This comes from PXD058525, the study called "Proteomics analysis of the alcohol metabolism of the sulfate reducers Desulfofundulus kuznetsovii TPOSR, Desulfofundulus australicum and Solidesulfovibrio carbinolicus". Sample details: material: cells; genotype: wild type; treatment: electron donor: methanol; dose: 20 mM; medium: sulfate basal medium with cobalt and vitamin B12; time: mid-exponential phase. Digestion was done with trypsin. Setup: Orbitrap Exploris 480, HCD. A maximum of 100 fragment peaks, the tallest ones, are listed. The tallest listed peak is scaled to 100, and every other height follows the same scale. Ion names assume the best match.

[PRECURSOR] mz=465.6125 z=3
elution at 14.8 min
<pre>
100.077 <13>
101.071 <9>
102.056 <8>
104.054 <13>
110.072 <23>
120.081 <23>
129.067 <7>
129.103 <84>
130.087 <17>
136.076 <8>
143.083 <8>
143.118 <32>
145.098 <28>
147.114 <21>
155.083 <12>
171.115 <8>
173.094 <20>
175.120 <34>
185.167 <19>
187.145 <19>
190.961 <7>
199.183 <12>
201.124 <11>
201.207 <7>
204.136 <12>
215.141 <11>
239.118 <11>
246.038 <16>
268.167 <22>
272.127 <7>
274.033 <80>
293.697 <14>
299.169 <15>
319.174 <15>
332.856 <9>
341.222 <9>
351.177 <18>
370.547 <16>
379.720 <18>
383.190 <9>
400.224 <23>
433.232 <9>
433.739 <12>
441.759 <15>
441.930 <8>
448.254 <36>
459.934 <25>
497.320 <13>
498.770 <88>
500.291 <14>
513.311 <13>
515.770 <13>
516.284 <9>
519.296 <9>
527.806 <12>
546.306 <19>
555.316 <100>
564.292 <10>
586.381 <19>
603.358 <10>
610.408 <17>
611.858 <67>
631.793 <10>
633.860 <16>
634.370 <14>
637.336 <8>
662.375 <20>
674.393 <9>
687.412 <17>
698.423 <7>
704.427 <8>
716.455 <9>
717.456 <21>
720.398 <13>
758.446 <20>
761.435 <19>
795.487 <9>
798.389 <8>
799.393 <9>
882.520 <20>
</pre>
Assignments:
  147.114 y1
  341.222 y3
  171.115 y3 2+
  497.320 y4
  610.408 y5
  795.487 y7
  882.520 y8
  441.759 y8 2+
  633.860 y12 2+
  400.224 b4
  513.311 b5
  527.806 b10 2+
  129.103 y1-H2O
  130.087 y1-NH3
  383.190 b4-NH3
  519.296 b10-NH3 2+
  459.934 precursor-NH3 3+
  101.071 immonium Q
Shortlist:
- KGDVISGQIRPPK [almost certain, 99%]
PTMs: none
Intensity explained: 22%
Backbone bonds with an ion: 8 of 12
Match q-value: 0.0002
Measured neutral mass: 1393.816 Da
Residues the ladder does not order: G2-V4, G7-Q8